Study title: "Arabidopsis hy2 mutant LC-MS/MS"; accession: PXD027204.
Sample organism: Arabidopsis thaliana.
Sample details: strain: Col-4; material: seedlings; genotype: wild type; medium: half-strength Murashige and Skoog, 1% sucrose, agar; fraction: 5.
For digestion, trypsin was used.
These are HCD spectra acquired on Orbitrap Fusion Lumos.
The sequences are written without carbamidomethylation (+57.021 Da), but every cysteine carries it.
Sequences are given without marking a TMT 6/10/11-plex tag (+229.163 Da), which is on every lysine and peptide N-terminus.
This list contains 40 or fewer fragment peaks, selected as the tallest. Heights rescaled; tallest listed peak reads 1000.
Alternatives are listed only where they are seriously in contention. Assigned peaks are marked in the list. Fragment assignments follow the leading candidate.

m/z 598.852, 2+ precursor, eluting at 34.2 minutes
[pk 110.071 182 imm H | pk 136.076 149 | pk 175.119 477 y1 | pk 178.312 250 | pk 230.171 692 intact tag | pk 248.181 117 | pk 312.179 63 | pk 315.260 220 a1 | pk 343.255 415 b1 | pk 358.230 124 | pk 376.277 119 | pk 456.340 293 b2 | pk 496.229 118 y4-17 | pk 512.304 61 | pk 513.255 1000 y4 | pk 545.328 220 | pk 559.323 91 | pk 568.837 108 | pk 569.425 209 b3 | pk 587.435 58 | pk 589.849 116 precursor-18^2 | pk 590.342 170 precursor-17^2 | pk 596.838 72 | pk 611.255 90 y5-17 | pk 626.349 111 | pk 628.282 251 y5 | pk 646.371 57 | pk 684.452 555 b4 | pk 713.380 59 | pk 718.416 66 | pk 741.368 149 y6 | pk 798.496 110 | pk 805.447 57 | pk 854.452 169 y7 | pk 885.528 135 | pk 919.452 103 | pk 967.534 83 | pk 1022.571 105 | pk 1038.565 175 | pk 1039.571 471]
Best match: IIIDSHNR - toss-up, 60% or LLDLSHNR - long shot, 10%
Measured neutral mass: 1195.689 Da